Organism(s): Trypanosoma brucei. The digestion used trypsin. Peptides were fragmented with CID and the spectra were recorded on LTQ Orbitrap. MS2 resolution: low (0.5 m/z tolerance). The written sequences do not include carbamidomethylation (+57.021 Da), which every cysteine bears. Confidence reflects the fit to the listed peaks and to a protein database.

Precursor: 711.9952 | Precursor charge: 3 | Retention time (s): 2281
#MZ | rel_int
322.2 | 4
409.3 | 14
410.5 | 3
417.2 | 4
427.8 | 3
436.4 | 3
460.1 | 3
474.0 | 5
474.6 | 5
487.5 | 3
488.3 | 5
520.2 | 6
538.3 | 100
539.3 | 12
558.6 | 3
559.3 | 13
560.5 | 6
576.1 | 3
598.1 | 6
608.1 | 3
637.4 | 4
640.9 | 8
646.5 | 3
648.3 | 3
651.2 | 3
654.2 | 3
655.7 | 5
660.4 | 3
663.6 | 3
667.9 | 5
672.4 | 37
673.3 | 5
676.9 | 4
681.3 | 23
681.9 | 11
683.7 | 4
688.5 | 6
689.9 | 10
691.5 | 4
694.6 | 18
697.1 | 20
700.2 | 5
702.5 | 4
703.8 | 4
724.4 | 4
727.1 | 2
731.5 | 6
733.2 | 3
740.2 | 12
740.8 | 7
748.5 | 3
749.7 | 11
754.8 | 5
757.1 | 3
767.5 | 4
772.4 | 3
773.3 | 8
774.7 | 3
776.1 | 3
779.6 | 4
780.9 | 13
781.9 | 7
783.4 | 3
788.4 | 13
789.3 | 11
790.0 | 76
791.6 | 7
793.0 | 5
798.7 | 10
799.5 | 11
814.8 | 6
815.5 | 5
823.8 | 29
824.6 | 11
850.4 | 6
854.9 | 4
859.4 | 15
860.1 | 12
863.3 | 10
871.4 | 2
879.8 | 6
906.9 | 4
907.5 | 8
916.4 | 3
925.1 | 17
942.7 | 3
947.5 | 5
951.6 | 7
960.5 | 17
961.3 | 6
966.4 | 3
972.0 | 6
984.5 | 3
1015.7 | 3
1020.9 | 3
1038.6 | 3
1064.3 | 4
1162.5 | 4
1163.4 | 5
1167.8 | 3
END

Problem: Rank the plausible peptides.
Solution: DVAMAALTNQFTM(+15.99)SVESM(+15.99)R (firm, 99%)

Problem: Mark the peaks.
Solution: 538.3 (y4), 790.0 (b15-H2O²⁺), 672.4 (b7), 823.8 (y14²⁺), 681.3 (y11²⁺), 697.1 (b13-H2O²⁺), 960.5 (y17²⁺), 925.1 (y16²⁺), 859.4 (y15²⁺), 409.3 (y3), 559.3 (b6), 788.4 (y13²⁺), 539.3 (y4+i), 749.7 (b14²⁺), 863.3 (b16²⁺), 488.3 (b5), 673.3 (b7+i), 1162.5 (b11), 637.4 (y5), 724.4 (y6), 417.2 (b4), 322.2 (y2), 871.4 (y7)

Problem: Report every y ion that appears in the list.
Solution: y2, y3, y4, y5, y6, y7, y11, y13, y14, y15, y16 and y17.

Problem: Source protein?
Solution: Phosphotransferase (Tb10.70.5800, Q38C41), residues 28 to 46; it is shared, with other genes numbering 1.

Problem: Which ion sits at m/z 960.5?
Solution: The m/z 960.5 peak is y17²⁺, meaning the last 17 residues (AMAALTNQFTMSVESMR), charge 2+.

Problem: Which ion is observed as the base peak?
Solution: The peak at m/z 538.3 is y4: the last 4 residues (ESMR), charge 1+.